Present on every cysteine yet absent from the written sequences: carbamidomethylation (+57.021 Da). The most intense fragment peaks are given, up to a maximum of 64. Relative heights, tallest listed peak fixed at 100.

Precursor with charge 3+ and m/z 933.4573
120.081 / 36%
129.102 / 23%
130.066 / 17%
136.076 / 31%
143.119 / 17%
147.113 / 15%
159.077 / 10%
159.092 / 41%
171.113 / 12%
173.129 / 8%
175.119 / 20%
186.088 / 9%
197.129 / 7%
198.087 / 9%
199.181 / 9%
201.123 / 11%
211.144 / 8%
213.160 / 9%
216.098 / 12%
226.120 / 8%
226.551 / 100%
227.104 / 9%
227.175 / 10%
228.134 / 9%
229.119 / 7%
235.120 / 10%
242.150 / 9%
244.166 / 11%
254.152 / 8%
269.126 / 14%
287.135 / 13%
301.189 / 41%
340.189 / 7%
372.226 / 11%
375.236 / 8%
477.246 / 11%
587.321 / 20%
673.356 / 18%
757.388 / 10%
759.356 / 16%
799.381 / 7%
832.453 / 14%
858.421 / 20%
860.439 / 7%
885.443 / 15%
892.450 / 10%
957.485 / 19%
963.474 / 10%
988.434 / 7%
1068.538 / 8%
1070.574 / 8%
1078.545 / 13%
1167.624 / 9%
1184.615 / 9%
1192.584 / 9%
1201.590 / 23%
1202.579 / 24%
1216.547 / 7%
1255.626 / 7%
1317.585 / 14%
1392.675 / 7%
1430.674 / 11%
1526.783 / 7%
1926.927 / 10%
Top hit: GGDYMTTYVGGGIGTLANLVVEEEAPGK
Match confidence: 90%
Molecular formula: C122H192N30O43S; Theoretical neutral mass: 2797.3480 Da; Error: +0.7 ppm; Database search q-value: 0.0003; Observed mass: 2797.350 Da; Residues whose order the peaks leave open: G1-I13, G14-A17, P26-G27
Labelled peaks:
y1: 147.113
y3: 301.189
y4: 372.226
y7: 759.356
y8: 858.421
y9: 957.485
y10: 1070.574
y11: 1184.615
y15: 1526.783
y1-H2O: 129.102
y22-H2O^2: 1078.545
int APG: 226.120
int GGI: 228.134
immonium Y: 136.076

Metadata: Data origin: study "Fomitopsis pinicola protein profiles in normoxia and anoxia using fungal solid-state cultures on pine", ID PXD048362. Sample from Fomitopsis pinicola. The digestion used trypsin. Run on Orbitrap Exploris 480.